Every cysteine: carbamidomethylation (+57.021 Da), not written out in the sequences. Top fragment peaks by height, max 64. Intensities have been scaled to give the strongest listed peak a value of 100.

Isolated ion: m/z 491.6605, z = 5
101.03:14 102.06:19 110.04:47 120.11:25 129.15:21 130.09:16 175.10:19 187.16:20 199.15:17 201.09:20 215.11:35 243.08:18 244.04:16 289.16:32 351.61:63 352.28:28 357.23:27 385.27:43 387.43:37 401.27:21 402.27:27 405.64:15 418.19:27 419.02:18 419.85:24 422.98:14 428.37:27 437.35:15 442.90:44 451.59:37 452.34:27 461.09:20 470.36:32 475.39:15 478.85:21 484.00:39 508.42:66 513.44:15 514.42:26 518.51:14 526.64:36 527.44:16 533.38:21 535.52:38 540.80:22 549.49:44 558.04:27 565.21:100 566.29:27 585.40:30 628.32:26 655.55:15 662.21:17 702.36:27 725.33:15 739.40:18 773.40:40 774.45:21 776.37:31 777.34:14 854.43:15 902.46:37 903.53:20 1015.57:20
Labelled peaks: y_1 = 175.10 | y_2 = 289.16 | y_3 = 418.19 | y_4 = 565.21 | y_5 = 702.36 | y_6 = 773.40 | y_6^2 = 387.43 | y_7 = 902.46 | y_8 = 1015.57 | y_8^2 = 508.42 | b_3 = 385.27 | b_4 = 513.44 | b_5 = 628.32 | b_7^2 = 428.37 | b_9^2 = 549.49 | b_11^3 = 442.90 | b_15^3 = 585.40 | a_1 = 129.15 | a_3 = 357.23 | imm H = 110.04 | imm F = 120.11 | y_4 13C = 566.29 | y_6 13C = 774.45 | y_7 13C = 903.53
First choice: RVEKDLNELQTLIEAHFENR - firm
Modified residues: none
Elemental formula: C106H172N32O35
Theoretical neutral mass: 2453.2663 Da
Mass error: -0.1 ppm
Backbone bonds with an ion: 14 of 19
From protein: Troponin T, cardiac muscle (Tnnt2, P50752)
Position in protein: 107-126
Protein's organism: Mus musculus
Measured neutral mass: 2453.266 Da
Stretches of unproven order: R1-E3, L6-N7, E8-L9, Q10-T11

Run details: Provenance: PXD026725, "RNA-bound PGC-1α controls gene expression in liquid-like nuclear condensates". The sample under study is from Mus musculus. The digesting enzyme was trypsin. Low-resolution MS/MS; allow 0.5 m/z on fragment masses.